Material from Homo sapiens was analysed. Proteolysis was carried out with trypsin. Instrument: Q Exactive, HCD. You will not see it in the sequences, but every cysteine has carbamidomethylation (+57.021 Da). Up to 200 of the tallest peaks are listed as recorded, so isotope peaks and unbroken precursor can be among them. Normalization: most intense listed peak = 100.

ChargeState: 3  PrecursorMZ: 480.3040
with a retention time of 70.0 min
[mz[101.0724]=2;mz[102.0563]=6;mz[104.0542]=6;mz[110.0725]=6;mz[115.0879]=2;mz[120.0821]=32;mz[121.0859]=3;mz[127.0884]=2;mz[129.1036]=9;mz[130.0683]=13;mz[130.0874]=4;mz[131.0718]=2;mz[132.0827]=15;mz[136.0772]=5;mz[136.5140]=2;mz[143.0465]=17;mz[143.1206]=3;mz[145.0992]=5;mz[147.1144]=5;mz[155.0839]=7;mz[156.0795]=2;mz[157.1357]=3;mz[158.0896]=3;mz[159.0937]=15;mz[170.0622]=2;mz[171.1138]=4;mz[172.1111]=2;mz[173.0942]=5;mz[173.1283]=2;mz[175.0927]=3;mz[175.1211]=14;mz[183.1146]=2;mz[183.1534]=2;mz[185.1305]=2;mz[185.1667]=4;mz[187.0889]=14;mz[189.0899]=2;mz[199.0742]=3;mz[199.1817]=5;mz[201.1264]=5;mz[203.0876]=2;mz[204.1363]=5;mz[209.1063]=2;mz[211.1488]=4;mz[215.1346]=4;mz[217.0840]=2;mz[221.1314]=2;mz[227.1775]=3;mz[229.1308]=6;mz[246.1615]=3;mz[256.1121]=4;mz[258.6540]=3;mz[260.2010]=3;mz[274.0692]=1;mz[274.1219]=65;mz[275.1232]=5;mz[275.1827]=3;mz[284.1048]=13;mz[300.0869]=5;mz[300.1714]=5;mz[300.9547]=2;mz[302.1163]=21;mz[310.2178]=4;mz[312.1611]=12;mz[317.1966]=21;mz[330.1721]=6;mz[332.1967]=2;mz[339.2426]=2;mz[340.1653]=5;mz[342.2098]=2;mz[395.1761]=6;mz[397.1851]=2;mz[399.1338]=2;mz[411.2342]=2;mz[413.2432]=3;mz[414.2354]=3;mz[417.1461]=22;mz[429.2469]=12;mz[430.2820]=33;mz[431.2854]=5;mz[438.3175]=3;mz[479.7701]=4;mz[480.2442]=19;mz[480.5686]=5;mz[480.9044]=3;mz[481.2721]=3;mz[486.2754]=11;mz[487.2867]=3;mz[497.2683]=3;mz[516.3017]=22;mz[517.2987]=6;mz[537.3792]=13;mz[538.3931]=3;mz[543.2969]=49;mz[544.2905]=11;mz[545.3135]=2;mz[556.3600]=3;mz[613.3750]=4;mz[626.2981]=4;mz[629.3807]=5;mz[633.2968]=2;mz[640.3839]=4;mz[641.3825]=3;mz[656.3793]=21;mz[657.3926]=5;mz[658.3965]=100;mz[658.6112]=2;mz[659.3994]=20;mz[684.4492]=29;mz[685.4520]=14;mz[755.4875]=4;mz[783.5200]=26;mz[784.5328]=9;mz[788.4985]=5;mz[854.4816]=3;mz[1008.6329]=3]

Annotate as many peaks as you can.
- 120.0821: imm F
- 121.0859: imm F iso1
- 129.1036: y(1)-H2O
- 130.0874: y(1)-NH3
- 147.1144: y(1)
- 158.0896: y(4)-NH3++
- 204.1363: y(2)
- 211.1488: b(4)-NH3++
- 310.2178: internal PLV
- 332.1967: y(4)
- 339.2426: b(3)
- 429.2469: y(5)
- 486.2754: y(6)
- 537.3792: b(5)
- 543.2969: y(7)
- 656.3793: y(8)
- 684.4492: b(6)
- 685.4520: b(6) iso1
- 783.5200: b(7)

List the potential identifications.
KPLVVFVLGGPGAGK
Certainty: firm
Competing matches: n/a

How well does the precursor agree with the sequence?
The theoretical m/z is 480.2975, which gives an error of +13.5 ppm.